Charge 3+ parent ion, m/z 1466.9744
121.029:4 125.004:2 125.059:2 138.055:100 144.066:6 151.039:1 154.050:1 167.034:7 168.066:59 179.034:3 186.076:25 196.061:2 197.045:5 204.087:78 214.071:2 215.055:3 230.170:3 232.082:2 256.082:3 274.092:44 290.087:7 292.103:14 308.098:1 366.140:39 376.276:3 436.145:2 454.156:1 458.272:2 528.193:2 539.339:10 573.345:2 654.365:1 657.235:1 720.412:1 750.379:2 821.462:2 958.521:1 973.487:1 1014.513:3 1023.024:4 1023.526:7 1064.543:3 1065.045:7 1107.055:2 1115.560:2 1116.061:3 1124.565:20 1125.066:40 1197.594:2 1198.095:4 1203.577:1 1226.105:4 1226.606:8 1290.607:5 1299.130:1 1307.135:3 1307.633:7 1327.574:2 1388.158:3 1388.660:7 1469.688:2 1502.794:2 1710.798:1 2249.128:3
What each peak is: 138.055 ox HexNAc fragment; 144.066 ox HexNAc fragment; 168.066 ox HexNAc-2H2O; 186.076 ox HexNAc-H2O; 204.087 ox HexNAc; 230.170 intact tag; 366.140 ox HexHexNAc; 376.276 y1; 528.193 ox Hex2HexNAc; 539.339 y2; 573.345 b3; 654.365 y3; 720.412 b4; 821.462 b5; 958.521 b6; 973.487 y6; 1023.024 Y0++; 1023.526 Y0++ isotope; 1124.565 Y1++; 1125.066 Y1++ isotope; 1226.105 Y2++; 1226.606 Y2++ isotope; 1307.135 Y3++; 1307.633 y9-H2O; 1388.158 Y4++; 1388.660 Y4++ isotope
Shortlist:
1. [+229.1629]-LTEFTHNSTMDYK[+229.1629] with an N-glycan of about 2353 Da, composition not settled, taking the precursor as the M+1 isotope peak | good
Precursor neutral mass: 4397.901 Da

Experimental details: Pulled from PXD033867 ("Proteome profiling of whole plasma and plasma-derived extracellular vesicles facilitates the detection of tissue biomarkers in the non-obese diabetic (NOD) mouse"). In terms of species, the sample is from Mus musculus. Sample details: strain: NOD; fraction: HiRIEF fraction 01. Protease: trypsin. The fragmentation method was HCD, and the measurements were made on Q Exactive HF.